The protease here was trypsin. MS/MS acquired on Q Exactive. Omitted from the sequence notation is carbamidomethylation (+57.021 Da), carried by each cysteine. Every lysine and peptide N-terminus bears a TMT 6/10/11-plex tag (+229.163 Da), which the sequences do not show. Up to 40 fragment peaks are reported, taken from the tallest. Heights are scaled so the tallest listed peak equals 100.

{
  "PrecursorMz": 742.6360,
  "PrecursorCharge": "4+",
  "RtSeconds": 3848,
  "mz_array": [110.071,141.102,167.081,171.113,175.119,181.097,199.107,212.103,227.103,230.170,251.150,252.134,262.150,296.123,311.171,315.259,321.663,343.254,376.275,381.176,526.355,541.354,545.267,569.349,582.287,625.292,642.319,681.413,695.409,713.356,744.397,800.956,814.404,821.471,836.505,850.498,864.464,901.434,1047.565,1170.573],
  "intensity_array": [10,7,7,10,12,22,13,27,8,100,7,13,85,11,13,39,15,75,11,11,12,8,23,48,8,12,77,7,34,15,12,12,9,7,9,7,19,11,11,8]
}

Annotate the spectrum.
171.113 internal-PT-CO; 175.119 y1; 181.097 internal-PT-H2O; 199.107 internal-PT; 212.103 internal-PN; 227.103 internal-PE; 230.170 cleaved tag; 262.150 y2; 311.171 internal-PNV; 315.259 a1; 321.663 y6++; 343.254 b1; 381.176 internal-PPAD; 526.355 internal-PAK; 541.354 a3; 545.267 y5; 569.349 b3; 625.292 y6-NH3; 642.319 y6; 695.409 b9-H3PO4++; 713.356 y7; 744.397 b9++; 800.956 b11-H3PO4++; 814.404 y8; 850.498 b12-H3PO4++; 864.464 b6-H3PO4; 901.434 y9; 1170.573 y12

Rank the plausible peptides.
IPEPES(+79.97)PAKPNVPTASTAPPADSR
Reliability: very high

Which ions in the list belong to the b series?
b1, b3 and b9.

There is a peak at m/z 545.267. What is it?
m/z 545.267 is due to y5, that is, the last 5 residues (PADSR), charge 1+.

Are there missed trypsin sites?
It has none.